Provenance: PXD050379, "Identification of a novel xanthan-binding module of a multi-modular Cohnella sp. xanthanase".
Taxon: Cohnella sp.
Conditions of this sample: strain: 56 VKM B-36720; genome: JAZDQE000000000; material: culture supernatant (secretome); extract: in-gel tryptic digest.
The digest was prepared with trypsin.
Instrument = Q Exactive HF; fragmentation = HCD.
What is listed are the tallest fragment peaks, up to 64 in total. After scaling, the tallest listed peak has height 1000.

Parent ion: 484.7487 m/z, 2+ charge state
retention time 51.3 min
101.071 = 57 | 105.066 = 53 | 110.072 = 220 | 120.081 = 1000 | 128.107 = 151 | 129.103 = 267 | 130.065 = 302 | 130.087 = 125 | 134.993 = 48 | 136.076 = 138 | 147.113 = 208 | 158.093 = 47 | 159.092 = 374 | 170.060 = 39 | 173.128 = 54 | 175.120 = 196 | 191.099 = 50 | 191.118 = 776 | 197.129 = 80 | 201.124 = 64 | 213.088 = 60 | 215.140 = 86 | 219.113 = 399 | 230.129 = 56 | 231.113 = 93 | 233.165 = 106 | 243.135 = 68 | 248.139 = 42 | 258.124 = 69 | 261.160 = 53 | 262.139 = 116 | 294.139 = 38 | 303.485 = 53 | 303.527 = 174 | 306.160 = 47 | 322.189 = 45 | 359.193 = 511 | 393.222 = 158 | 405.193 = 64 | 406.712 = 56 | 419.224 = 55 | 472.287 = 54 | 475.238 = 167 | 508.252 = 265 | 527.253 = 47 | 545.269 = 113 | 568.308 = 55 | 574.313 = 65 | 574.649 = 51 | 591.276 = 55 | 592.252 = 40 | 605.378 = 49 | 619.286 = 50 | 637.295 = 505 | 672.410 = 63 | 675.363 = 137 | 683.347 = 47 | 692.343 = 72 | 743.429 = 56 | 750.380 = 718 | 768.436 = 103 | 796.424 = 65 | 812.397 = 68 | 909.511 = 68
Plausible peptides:
- AFLEDAFR: 99%
PTMs: none; Elemental formula: C45H65N11O13; Calculated mass: 967.4763 Da; Precursor mass error: +6.7 ppm; Intensity explained: 47%; Cleavages seen: 6 of 7; Stretches of unproven order: A1-F2
Assignments: imm F 120.081, a2 191.118, y6 750.380, y5 637.295, b2 219.113, y4 508.252, y1 175.120, y3 393.222, FL-CO internal 233.165, LE-CO internal 215.140, LE internal 243.135, FL internal 261.160, y5-H2O 619.286, y1-NH3 158.093, y2 322.189